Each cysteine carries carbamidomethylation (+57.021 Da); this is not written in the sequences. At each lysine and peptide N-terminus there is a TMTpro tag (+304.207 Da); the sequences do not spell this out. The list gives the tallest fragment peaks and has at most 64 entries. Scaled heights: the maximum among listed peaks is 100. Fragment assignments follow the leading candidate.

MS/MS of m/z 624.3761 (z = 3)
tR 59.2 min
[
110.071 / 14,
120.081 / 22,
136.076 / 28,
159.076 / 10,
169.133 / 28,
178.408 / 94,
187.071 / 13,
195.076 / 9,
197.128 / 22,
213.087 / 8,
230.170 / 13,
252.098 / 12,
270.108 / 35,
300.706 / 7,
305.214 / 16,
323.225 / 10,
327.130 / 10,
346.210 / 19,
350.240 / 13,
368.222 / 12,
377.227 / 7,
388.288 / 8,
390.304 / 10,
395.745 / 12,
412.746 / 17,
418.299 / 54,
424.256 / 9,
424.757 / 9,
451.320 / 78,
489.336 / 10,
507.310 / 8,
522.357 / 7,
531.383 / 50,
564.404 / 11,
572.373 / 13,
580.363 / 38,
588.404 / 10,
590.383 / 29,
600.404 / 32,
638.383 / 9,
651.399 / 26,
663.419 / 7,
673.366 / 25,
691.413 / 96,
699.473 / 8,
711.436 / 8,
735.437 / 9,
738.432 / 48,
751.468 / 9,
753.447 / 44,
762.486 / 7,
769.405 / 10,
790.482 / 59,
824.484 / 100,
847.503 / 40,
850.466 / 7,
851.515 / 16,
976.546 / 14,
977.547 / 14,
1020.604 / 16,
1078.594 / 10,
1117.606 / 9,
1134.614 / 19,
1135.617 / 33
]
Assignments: 136.08 = immonium Y, 305.21 = intact tag, 390.30 = a1, 418.30 = b1, 451.32 = y1, 489.34 = b2, 572.37 = b3-H2O, 580.36 = y2, 590.38 = b3, 651.40 = y3, 735.44 = b4-H2O, 738.43 = y4, 753.45 = b4, 824.48 = b5, 851.52 = y5, 1020.60 = b7
Leading candidate: LATYAPVISAEK, probability 99%
PTMs: only the fixed ones; Elemental formula: C74[13C]14H145N15[15N]4O24; Precursor error: +0.2 ppm; Intensity explained: 37%; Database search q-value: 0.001; Neutral mass: 1870.106 Da; Order taken from the database: P6-V7

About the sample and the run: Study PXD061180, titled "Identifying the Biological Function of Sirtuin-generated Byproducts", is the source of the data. The sample comes from Homo sapiens. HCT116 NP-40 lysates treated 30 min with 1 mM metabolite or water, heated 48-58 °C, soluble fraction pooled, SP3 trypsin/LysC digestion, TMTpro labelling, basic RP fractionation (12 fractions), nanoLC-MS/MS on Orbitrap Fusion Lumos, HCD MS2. The sample: strain: HCT116; material: cell lysate; extract: soluble fraction after 48-58 °C heat gradient; multiplexed treatments: water control, O-acetyl-ADP-ribose, ADP-ribose, nicotinamide, NAD, AMP (1 mM each). Digestion was done with trypsin. For these measurements the instrument was Orbitrap Fusion Lumos and fragmentation was done by HCD.